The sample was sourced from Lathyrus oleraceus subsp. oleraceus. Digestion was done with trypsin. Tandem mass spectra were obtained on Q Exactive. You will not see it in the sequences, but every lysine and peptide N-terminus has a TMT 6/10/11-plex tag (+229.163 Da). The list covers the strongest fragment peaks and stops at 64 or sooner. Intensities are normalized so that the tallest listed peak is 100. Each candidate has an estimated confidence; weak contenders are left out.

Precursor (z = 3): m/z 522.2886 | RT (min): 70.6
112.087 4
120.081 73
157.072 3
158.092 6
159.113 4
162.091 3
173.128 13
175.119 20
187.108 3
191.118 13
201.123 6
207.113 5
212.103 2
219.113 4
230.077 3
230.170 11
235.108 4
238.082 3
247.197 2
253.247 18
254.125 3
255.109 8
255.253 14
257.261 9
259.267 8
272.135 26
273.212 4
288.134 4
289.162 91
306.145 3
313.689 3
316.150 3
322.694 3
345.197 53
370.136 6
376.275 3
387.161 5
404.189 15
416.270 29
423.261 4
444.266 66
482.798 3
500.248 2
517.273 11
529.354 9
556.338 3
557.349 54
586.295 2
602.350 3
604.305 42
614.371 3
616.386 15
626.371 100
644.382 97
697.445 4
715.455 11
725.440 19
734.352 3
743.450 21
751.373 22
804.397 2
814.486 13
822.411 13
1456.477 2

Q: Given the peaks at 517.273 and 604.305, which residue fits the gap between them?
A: Between the peaks lies a gap of 87.032, matching serine (S), for which the residue mass is 87.032.

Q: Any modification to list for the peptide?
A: Negative.

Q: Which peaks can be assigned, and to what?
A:
- 112.09: imm. R-NH3
- 120.08: imm. F
- 158.09: y1-NH3
- 159.11: internal-SV-CO
- 173.13: internal-LS-CO
- 175.12: y1
- 187.11: internal-SV
- 191.12: internal-AF-CO
- 201.12: internal-LS
- 207.11: internal-FS-CO
- 219.11: internal-AF
- 230.08: internal-DN
- 230.17: cleaved tag
- 235.11: internal-FS
- 272.14: y2-NH3
- 288.13: internal-AFS-H2O
- 289.16: y2
- 306.15: internal-AFS
- 316.15: internal-SID
- 345.20: b1
- 387.16: y3-NH3
- 404.19: y3
- 416.27: a2
- 444.27: b2
- 500.25: y4-NH3
- 517.27: y4
- 529.35: a3
- 557.35: b3
- 586.30: y5-H2O
- 604.31: y5
- 616.39: a4
- 626.37: b4-H2O
- 644.38: b4
- 715.46: a5
- 725.44: b5-H2O
- 734.35: y6-NH3
- 743.45: b5
- 751.37: y6
- 804.40: y7-H2O
- 814.49: b6
- 822.41: y7

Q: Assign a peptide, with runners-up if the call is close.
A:
* DVLSVAFSIDNR - 0.99

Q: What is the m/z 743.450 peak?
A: Assignment for m/z 743.450: b5, i.e. the first 5 residues (DVLSV), charge 1+.